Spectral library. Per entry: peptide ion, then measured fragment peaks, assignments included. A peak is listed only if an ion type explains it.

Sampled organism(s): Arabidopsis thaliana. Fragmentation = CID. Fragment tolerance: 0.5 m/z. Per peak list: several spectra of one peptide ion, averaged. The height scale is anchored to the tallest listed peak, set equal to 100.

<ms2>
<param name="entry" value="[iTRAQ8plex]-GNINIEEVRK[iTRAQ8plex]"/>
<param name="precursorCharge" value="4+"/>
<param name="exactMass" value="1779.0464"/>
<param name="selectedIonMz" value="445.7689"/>
<mzs>408.65 451.40 476.39 482.93 539.24 596.34</mzs>
<intensities>36 13 40 100 42 81</intensities>
<assignment>"b5^2" "y1" "b2" "y5^2" "y6^2" "y7^2"</assignment>
</ms2>
Certainty: almost certain